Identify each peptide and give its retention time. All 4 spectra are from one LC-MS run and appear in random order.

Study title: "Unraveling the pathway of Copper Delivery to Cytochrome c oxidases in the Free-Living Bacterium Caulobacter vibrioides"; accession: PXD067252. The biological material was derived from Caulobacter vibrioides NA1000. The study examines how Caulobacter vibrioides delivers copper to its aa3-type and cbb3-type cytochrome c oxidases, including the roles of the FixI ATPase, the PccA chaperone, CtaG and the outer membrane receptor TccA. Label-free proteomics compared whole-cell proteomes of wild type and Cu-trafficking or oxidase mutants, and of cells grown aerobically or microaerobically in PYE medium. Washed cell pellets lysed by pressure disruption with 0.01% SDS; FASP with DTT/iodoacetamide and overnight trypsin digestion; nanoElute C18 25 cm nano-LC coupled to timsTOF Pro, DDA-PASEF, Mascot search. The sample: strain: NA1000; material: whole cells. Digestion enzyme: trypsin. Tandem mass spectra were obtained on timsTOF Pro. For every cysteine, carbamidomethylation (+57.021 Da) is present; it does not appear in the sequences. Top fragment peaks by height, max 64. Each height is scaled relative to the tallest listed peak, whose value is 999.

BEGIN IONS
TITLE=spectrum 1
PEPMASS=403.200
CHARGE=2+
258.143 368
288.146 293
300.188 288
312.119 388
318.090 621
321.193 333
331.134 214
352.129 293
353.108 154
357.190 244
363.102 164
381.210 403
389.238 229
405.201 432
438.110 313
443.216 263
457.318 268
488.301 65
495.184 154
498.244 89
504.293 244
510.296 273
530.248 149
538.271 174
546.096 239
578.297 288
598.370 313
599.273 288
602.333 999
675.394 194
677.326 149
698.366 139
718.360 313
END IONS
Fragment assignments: b3 (318.090) | y2-H2O (258.143) | y6 (718.360) | y3 (389.238) | b5 (530.248) | y4 (488.301)
Possible identities:
- SDDVLEK (confidence 98%)
Recorded at 17.2 min

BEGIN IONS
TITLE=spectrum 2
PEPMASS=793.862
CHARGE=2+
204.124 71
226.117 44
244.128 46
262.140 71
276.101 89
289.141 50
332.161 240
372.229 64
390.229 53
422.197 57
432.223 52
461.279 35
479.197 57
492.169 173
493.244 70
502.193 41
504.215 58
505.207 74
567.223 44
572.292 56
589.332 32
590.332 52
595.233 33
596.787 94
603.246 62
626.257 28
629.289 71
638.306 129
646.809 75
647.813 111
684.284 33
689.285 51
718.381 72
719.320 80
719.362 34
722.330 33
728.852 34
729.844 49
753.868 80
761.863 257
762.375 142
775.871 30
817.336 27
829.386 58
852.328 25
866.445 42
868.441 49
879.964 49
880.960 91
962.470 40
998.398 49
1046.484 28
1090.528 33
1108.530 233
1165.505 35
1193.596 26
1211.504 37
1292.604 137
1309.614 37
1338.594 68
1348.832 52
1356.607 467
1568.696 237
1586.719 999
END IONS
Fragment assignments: parent (1586.719) | y11 (1356.607) | parent-CH4SO 2+ (761.863) | b3 (332.161) | y9 (1108.530) | y6 (718.381) | y2 (262.140) | y11-H2O (1338.594) | y3-H2O (372.229) | b4 (479.197) | y5-NH3 (572.292) | y3 (390.229) | b8 (998.398) | y2-H2O (244.128) | y8-H2O (962.470) | y4 (461.279) | y9-H2O (1090.528) | y5 (589.332) | b7-NH3 (852.328)
Possible identities:
- MVTM(ox)QDFEQAKDK (confidence 99%)
Recorded at 21.7 min

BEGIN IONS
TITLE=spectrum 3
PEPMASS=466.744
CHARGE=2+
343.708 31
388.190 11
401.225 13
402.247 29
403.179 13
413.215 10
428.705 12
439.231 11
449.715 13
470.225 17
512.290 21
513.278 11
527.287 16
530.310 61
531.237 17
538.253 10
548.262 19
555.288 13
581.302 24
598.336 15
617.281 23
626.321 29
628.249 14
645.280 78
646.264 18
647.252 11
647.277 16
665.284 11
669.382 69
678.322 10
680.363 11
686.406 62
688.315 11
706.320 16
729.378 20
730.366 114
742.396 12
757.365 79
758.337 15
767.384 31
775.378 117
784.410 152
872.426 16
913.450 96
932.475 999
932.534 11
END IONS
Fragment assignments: parent (932.475) | y6-NH3 (784.410) | b5 (645.280) | y5-NH3 (669.382) | y5 (686.406) | y4 (530.310) | y5 2+ (343.708) | y3 (402.247) | a5 (617.281) | b4 (531.237) | b5-NH3 (628.249) | b3 (403.179) | y6 2+ (401.225) | y4-NH3 (513.278)
Possible identities:
- MDRQNIR (confidence 99%)
Recorded at 12.0 min

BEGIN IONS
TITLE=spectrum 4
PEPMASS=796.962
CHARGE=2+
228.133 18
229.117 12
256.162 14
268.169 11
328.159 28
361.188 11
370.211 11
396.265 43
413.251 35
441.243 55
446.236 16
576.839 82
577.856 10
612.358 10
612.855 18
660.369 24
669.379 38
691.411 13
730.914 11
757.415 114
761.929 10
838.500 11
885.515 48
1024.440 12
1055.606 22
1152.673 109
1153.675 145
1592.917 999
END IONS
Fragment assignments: parent (1592.917) | y11 isotope (1153.675) | y7 (757.415) | y11 (1152.673) | y11 2+ (576.839) | b6 (441.243) | y8 (885.515) | y14 2+ (669.379) | a6 (413.251) | y6 (660.369) | y10 (1055.606) | IGG internal (228.133) | y4 (446.236) | b3 (256.162) | b5 (370.211) | y12 2+ (612.358)
Possible identities:
- AAIGGAPGLKPITAEAR (confidence 99%)
Recorded at 30.3 min